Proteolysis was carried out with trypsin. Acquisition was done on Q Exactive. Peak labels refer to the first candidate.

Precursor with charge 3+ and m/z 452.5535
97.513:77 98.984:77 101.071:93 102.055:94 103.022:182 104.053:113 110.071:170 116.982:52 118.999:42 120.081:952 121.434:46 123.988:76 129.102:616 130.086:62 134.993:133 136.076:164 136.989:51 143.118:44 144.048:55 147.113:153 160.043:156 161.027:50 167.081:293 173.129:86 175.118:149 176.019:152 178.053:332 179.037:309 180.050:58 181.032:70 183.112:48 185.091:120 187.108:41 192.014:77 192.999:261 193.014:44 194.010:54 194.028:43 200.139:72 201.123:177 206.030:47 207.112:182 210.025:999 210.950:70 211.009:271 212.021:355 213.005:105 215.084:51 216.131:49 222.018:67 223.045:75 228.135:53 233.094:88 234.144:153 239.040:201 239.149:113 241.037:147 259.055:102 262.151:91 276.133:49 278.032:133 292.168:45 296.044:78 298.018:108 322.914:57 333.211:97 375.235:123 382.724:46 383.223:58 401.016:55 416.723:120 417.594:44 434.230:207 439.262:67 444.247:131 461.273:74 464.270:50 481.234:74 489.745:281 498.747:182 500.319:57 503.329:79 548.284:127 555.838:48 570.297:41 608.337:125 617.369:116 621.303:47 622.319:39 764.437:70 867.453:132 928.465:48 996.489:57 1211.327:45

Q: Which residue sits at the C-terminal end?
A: R = arginine.

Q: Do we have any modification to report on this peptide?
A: The answer is no.

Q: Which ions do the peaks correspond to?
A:
175.118 y1 +R
262.151 y2 +S
375.235 y3 +I
503.329 y4 +K
617.369 y5 +N
764.437 y6 +F
382.724 y6 2+
867.453 y7 +C
434.230 y7 2+
996.489 y8 +E
498.747 y8 2+
548.284 y9 2+ +V
489.745 y8-H2O 2+
102.055 a1
233.094 a2
104.053 M immonium
120.081 F immonium

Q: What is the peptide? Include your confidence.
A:
  EMVECFNKISR | high, 99%

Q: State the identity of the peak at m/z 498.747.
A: m/z 498.747 is due to y8 2+, that is, the last 8 residues (ECFNKISR), charge 2+.